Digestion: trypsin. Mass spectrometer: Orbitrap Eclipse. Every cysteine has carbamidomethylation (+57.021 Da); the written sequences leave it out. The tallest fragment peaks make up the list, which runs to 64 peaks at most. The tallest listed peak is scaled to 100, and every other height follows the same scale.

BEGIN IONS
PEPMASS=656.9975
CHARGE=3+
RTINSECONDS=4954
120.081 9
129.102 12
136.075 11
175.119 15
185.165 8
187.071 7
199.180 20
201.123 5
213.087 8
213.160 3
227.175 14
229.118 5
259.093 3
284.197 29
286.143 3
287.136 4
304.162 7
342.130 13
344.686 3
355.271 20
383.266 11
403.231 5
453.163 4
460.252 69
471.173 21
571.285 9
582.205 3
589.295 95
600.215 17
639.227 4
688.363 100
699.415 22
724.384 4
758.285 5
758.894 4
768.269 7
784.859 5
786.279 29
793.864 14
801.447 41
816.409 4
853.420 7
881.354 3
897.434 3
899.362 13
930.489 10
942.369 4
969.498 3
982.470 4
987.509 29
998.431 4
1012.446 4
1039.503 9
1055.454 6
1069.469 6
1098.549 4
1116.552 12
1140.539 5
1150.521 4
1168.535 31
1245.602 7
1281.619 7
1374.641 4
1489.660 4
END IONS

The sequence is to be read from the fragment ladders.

Precursor m/z = 656.9975, charge = 3+, neutral mass = 1967.971 Da.

With water plus a proton (19.018) as the starting point, the y ladder from the C-terminus reads:
y1 175.119: +156.101 = R
y2 304.162: +129.043 = E
y3 403.231: +99.069 = V
y4 460.252: +57.021 = G
y5 589.295: +129.043 = E
y6 688.363: +99.068 = V
y7 801.447: +113.084 = L/I
y8 930.489: +129.042 = E
y9 987.509: +57.020 = G
y10 1116.552: +129.043 = E
y11 1245.602: +129.050 = E
y12 1374.641: +129.039 = E
y13 1489.660: +115.019 = D
Delta mass, final y ion to intact peptide (MH+): 479.32 = a stretch that the mass alone does not identify

b-ion ladder, read starting at the N-terminus, from a single proton (1.007):
b2 227.175: +226.168 = possibly L/I + L/I
b3 284.197: +57.022 = G
b4 383.266: +99.069 = V
b? 724.384: +341.118 = a stretch that the mass alone does not identify
b? 982.470: +258.086 = possibly E + E
b? 1039.503: +57.033 = G
b? 1168.535: +129.032 = E
b? 1281.619: +113.084 = L/I

Joining the ladders at b 383.266 and y 1489.660: 97.06 = P

That gives [gap 226.168]GVPDEEEGELVEGVER; these steps do not settle the rest. Mass does not tell L from I, so L stands for either.

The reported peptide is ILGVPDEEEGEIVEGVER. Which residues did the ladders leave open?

226.168: IL, 226.168 by calculation
The peptide's calculated mass is 1967.969 Da.

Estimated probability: 0.99
Peak identities: 175.119: y1 | 304.162: y2 | 403.231: y3 | 460.252: y4 | 589.295: y5 | 688.363: y6 | 344.686: y6++ | 801.447: y7 | 930.489: y8 | 987.509: y9 | 1116.552: y10 | 1245.602: y11 | 1374.641: y12 | 1489.660: y13 | 793.864: y14++ | 227.175: b2 | 284.197: b3 | 383.266: b4 | 724.384: b7 | 982.470: b9 | 1039.503: b10 | 1168.535: b11 | 1281.619: b12 | 287.136: y2-NH3 | 571.285: y5-H2O | 286.143: y5-H2O++ | 969.498: y9-H2O | 1098.549: y10-H2O | 784.859: y14-H2O++ | 1150.521: b11-H2O | 199.180: a2 | 355.271: a4 | 1140.539: a11 | 185.165: IV-CO internal | 187.071: EG internal | 201.123: VE-CO internal | 213.087: PD internal | 213.160: IV internal | 229.118: VE internal | 259.093: EE internal | 342.130: PDE internal | 471.173: PDEE internal | 600.215: PDEEE internal